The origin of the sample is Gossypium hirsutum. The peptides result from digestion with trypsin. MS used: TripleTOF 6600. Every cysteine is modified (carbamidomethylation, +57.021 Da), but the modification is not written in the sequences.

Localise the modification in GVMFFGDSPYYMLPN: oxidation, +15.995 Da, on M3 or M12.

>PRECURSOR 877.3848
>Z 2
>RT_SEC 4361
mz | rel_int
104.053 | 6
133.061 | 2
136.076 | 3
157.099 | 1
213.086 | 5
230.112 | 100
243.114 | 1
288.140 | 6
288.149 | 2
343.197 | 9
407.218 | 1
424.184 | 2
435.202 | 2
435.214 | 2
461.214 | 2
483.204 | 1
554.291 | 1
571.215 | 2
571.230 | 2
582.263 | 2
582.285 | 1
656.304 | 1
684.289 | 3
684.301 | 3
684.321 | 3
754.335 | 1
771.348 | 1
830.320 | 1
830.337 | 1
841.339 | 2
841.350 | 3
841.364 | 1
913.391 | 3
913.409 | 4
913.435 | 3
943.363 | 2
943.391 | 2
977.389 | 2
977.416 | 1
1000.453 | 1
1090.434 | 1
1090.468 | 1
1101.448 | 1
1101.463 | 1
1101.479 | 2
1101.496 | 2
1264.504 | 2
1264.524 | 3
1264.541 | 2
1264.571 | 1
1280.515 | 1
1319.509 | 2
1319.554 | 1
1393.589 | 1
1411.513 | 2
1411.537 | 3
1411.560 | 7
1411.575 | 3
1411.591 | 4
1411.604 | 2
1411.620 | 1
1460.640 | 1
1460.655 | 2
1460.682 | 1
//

The modification sits at M12, so the peptide is GVMFFGDSPYYM[+15.9949]LPN. The observation of b3 at 288.140, b8 at 841.350 and y7 at 913.409 is consistent with M12 and inconsistent with M3.

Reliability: 99%
Annotated peaks:
133.061	y1
230.112	y2
343.197	y3
913.409	y7
1000.453	y8
1319.554	y11
157.099	b2
288.140	b3
435.202	b4
582.285	b5
754.335	b7
841.350	b8
1101.463	b10
1264.541	b11
1411.575	b12
213.086	y2-NH3
1460.655	b13-CH4SO
424.184	int. PYY
483.204	int. MFFG
104.053	immonium M
136.076	immonium Y